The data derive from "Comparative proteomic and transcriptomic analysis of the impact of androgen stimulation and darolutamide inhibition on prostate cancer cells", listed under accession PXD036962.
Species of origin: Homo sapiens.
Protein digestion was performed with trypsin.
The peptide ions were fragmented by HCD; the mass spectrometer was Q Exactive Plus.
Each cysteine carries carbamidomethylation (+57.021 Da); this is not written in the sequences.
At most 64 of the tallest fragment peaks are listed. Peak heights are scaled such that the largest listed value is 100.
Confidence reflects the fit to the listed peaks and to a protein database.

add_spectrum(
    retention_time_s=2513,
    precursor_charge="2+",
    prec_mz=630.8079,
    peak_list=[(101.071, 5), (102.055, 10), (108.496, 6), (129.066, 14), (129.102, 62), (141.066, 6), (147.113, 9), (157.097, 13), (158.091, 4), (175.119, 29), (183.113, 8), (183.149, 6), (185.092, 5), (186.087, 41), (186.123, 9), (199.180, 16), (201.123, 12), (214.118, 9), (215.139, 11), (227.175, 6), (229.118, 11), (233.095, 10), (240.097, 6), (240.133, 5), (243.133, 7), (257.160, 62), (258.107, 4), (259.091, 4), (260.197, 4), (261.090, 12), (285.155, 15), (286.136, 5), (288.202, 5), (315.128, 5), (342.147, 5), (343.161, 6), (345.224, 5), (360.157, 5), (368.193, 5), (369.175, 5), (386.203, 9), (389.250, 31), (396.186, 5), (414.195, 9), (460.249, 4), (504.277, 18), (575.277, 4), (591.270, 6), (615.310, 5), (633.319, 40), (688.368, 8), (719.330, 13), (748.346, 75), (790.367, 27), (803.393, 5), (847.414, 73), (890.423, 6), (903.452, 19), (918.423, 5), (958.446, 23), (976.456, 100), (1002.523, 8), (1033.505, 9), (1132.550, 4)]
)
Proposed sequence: AGGVEVDEDTIR, 99%
Mods: none; Molecular formula: C51H85N15O22; Calculated mass: 1259.5994 Da; Intensity explained: 72%; Source protein: Heparan-sulfate 6-O-sulfotransferase 1 (HS6ST1, O60243); Location: 324-335; Protein's organism: Homo sapiens; Precursor neutral mass: 1259.601 Da; Residues whose order the peaks leave open: A1-G2
Matched peaks: {"101.071": "a2", "102.055": "immonium E", "129.066": "b2", "129.102": "internal GV-CO", "157.097": "internal GV", "158.091": "a3", "175.119": "y1", "186.087": "b3", "201.123": "internal VE-CO", "214.118": "internal GGV", "215.139": "internal TI", "229.118": "internal VE", "257.160": "a4", "285.155": "b4", "286.136": "internal GVE", "288.202": "y2", "343.161": "internal GGVE", "386.203": "a5", "389.250": "y3", "396.186": "b5-H2O", "414.195": "b5", "504.277": "y4", "615.310": "y5-H2O", "633.319": "y5", "748.346": "y6", "847.414": "y7", "958.446": "y8-H2O", "976.456": "y8", "1132.550": "y10"}